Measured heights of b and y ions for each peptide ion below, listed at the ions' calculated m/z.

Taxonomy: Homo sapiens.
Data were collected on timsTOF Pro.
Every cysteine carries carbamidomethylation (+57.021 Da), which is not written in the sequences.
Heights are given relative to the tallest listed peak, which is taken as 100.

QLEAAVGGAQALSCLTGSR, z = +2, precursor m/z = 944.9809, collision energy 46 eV
319.172;66.0 "y3+"
371.193;33.3 "b3+"
420.220;41.8 "y4+"
442.230;48.9 "b4+"
513.267;100.0 "b5+"
533.304;54.6 "y5+"
612.335;75.9 "b6+"
669.357;41.1 "b7+"
726.378;26.2 "b8+"
780.367;47.5 "y7+"
797.415;52.5 "b9+"
893.451;36.2 "y8+"
964.488;55.3 "y9+"
1092.547;83.0 "y10+"
1109.595;52.5 "b12+"
1163.584;39.7 "y11+"
1220.605;75.2 "y12+"
1277.627;53.9 "y13+"
1376.695;50.3 "y14+"
1518.769;85.1 "y16+"

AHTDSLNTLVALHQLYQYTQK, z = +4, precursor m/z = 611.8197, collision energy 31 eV
310.151;5.2 "b3+"
376.219;34.7 "y3+"
420.696;42.8 "b8++"
512.210;52.4 "b5+"
539.282;43.5 "y4+"
562.291;28.4 "b11++"
604.807;41.7 "y9++"
625.294;53.5 "b6+"
661.349;52.1 "y10++"
667.341;28.1 "y5+"
687.362;31.0 "b13++"
696.867;34.0 "y11++"
739.337;24.0 "b7+"
746.401;100.0 "y12++"
802.943;39.8 "y13++"
830.404;32.8 "y6+"
840.385;32.8 "b8+"
853.467;59.4 "y14++"
889.465;37.6 "b16++"
910.489;45.4 "y15++"
943.488;26.2 "y7+"
953.469;7.4 "b9+"
953.495;26.2 "b17++"
1071.547;31.7 "y8+"
1208.606;3.7 "y9+"

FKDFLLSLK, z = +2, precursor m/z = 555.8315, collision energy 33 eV
260.197;11.4 "y2+"
347.229;25.9 "y3+"
391.198;18.4 "b3+"
460.313;30.0 "y4+"
538.266;15.0 "b4+"
573.397;18.2 "y5+"
651.350;29.3 "b5+"
720.465;25.9 "y6+"
764.434;23.2 "b6+"
835.492;100.0 "y7+"
851.466;18.9 "b7+"
963.587;44.6 "y8+"

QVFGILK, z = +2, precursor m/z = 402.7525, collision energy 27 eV
260.197;33.0 "y2+"
373.281;30.0 "y3+"
430.302;100.0 "y4+"
432.224;16.2 "b4+"
577.371;23.8 "y5+"
676.439;34.0 "y6+"

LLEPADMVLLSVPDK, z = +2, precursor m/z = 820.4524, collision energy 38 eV
227.175;72.1 "b2+"
356.218;18.4 "b3+"
359.193;50.7 "y3+"
458.261;23.4 "y4+"
545.293;100.0 "y5+"
658.377;28.4 "y6+"
771.461;31.8 "y7+"
869.444;31.3 "b8+"
870.529;22.9 "y8+"
982.528;69.6 "b9+"
1001.570;26.4 "y9+"
1116.597;12.4 "y10+"
1284.687;25.9 "y12+"

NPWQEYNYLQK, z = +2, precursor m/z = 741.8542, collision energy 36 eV
275.171;49.1 "y2+"
388.255;50.4 "y3+"
398.182;38.6 "b3+"
526.241;55.3 "b4+"
551.319;28.5 "y4+"
665.362;100.0 "y5+"
818.347;23.7 "b6+"
828.425;33.8 "y6+"
932.390;35.1 "b7+"
957.468;35.5 "y7+"
1085.526;32.0 "y8+"
1095.453;3.9 "b8+"
1208.537;50.4 "b9+"
1271.605;18.4 "y9+"
1336.596;18.0 "b10+"